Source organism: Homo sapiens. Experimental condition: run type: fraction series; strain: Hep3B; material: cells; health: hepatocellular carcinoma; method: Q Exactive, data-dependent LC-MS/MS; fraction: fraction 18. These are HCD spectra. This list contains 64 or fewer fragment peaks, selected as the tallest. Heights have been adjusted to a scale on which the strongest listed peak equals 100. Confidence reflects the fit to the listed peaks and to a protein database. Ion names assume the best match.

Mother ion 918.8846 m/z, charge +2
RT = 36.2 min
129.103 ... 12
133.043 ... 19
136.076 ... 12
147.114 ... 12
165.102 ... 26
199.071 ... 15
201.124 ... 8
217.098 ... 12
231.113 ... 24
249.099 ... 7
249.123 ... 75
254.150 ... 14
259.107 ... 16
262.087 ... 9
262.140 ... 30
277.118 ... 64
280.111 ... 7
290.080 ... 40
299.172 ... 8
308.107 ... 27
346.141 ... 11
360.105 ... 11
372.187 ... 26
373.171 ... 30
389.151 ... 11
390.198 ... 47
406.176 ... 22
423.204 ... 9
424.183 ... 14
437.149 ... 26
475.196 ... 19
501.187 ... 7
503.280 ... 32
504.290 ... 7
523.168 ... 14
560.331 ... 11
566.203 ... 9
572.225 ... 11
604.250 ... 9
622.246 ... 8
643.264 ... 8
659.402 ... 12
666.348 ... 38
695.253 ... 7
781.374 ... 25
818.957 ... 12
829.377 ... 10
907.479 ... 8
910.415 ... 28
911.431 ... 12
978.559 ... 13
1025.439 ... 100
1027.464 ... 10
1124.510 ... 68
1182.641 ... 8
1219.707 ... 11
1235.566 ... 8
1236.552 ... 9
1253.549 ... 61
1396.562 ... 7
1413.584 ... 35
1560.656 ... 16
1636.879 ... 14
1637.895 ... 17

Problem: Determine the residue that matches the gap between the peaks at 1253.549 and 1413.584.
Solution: The observed gap, 160.035, agrees with the residue mass of cysteine (C) with carbamidomethylation, 160.031.

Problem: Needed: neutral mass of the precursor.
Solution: Neutral mass = 2 × (m/z − 1.00728) = 1835.755 Da.

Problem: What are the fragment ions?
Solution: [(147.114, "y1 +K"), (262.140, "y2 +D"), (390.198, "y3 +Q"), (503.280, "y4 +I"), (666.348, "y5 +Y"), (781.374, "y6 +D"), (910.415, "y7 +E"), (1025.439, "y8 +D"), (1124.510, "y9 +V"), (1253.549, "y10 +E"), (1413.584, "y11 +C(cam)"), (1560.656, "y12 +F"), (277.118, "b2 +EF"), (424.183, "b3 +F"), (129.103, "y1-H2O"), (372.187, "y3-H2O"), (373.171, "y3-NH3"), (1396.562, "y11-NH3"), (259.107, "b2-H2O"), (406.176, "b3-H2O"), (566.203, "b4-H2O"), (695.253, "b5-H2O"), (249.123, "a2"), (262.087, "C(cam)E-CO internal"), (280.111, "FC(cam)-CO internal"), (290.080, "C(cam)E internal"), (308.107, "FC(cam) internal"), (360.105, "DED internal"), (389.151, "C(cam)EV internal"), (437.149, "FC(cam)E internal"), (523.168, "DEDY internal"), (133.043, "immonium C(cam)"), (136.076, "immonium Y")]

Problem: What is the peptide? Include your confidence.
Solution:
- EFFC(cam)EVDEDYIQDK - 0.99

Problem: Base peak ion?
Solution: Ion y8 is the peak at m/z 1025.439: the last 8 residues (DEDYIQDK), charge 1+.